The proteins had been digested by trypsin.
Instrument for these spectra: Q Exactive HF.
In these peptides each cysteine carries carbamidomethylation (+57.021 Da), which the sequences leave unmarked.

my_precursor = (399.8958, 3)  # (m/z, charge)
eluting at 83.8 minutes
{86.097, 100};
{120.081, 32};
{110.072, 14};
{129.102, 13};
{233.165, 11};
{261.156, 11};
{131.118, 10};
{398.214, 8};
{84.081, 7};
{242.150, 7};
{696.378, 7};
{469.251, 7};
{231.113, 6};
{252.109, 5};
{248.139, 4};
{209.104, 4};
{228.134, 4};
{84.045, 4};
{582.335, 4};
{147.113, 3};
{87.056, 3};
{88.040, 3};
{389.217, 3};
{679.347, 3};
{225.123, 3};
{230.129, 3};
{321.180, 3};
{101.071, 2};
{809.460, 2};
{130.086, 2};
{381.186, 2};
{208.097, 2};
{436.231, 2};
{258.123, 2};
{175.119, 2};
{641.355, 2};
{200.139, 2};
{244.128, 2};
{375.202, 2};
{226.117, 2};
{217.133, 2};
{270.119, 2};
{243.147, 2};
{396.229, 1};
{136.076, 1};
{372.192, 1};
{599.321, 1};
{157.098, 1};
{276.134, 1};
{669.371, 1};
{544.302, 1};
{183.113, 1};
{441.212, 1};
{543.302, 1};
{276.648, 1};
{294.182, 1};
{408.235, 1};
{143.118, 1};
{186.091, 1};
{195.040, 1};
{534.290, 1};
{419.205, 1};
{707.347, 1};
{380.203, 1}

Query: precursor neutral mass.
1196.666 Da, which is the difference m/z − 1.00728 multiplied by 3.

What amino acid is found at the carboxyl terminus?
Lysine, written K.

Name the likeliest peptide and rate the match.
IQFLNLAHNK
Reliability: 0.99
Also possible: none in contention

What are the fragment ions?
147.113  y1
261.156  y2
398.214  y3
469.251  y4
582.335  y5
696.378  y6
809.460  y7
242.150  b2
389.217  b3
129.102  y1-H2O
130.086  y1-NH3
244.128  y2-NH3
380.203  y3-H2O
381.186  y3-NH3
679.347  y6-NH3
225.123  b2-NH3
372.192  b3-NH3
599.321  b5-NH3
200.139  LN-CO internal
209.104  AH internal
228.134  LN internal
248.139  QF-CO internal
252.109  HN internal
276.134  QF internal
375.202  FLN internal
436.231  NLAH internal
84.045  imm(Q-NH3)
84.081  imm(K-NH3)
86.097  imm(L/I)
87.056  imm(N)
101.071  imm(Q)
110.072  imm(H)
120.081  imm(F)

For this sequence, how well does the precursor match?
Since the calculated m/z is 399.8961, the error works out to -0.9 ppm.

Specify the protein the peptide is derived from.
Leucine-rich repeat-containing N-terminal plant-type domain-containing protein (LOC100781948, I1KM30), residues 326 to 335.

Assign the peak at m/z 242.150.
m/z 242.150, ion b2, the first 2 residues (IQ), charge 1+.

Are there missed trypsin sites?
No missed cleavages.